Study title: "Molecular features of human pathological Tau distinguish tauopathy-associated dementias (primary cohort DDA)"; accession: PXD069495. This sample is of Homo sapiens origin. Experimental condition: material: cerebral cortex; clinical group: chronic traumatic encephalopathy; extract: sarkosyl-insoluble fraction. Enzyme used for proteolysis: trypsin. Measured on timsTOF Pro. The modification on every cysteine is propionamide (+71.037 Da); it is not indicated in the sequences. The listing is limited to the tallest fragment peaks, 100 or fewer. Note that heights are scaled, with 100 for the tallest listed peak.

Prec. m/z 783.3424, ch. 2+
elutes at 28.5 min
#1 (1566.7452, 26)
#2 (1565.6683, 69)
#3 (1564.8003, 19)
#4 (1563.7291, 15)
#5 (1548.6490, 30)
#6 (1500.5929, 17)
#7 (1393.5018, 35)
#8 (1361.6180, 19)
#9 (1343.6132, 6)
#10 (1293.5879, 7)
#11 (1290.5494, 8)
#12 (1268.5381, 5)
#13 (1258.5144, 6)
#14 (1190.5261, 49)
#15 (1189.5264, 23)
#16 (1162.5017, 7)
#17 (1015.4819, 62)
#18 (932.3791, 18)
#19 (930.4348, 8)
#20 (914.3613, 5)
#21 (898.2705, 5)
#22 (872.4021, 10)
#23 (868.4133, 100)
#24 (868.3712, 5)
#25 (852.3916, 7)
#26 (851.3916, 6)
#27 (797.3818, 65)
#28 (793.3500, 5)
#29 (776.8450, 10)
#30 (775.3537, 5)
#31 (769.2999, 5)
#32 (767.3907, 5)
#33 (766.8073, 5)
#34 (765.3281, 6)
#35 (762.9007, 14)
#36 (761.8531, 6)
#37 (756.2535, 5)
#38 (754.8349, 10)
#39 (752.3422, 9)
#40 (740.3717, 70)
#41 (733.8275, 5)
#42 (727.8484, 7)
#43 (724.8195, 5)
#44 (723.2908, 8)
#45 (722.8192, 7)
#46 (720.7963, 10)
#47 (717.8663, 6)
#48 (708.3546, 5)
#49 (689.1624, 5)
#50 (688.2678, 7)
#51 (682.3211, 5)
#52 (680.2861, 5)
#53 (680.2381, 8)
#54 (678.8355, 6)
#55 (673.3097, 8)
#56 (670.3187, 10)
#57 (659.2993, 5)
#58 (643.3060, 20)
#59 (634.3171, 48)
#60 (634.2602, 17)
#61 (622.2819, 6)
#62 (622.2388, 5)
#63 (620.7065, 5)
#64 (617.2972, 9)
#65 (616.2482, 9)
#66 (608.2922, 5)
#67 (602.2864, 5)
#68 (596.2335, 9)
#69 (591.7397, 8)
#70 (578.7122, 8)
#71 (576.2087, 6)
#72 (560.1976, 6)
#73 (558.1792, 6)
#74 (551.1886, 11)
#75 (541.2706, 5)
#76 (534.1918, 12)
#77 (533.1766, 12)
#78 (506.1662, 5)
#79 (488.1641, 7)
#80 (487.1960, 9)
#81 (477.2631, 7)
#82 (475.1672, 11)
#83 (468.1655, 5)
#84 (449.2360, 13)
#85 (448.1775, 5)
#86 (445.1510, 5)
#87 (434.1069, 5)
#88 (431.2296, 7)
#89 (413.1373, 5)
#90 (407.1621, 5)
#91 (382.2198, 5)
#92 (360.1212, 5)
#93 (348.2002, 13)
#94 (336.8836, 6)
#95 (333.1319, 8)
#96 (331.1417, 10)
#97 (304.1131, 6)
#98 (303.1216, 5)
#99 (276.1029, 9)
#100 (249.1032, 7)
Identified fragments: y5 449.2360 | y7 +GQ 634.3171 | y8 +Y 797.3818 | y9 +A 868.4133 | y10 +F 1015.4819 | y11 +C 1189.5264 | y13 +AT 1361.6180 | y14(2+) +M[Oxidation] 754.8349 | b3 +GM[Oxidation]A 276.1029 | b5 +TC 551.1886 | b7 +FA 769.2999 | b8 +Y 932.3791 | y5-H2O 431.2296 | y7-NH3 617.2972 | y9-NH3 851.3916 | y13-H2O 1343.6132 | b5-CH4SO 487.1960 | b5-H2O 533.1766 | b8-CH4SO 868.3712 | b8-H2O 914.3613 | prec 1565.6683 | y9-NH3+i 852.3916
Putative peptide: GM[Oxidation]ATCFAYGQTGSGK - 99%
Modifications: oxidation on M2; Chemical formula: C65H100N18O23S2; Matched intensity: 41%; Precursor neutral mass: 1564.670 Da; Residues the ladder does not order: G9-Q10, T11-K15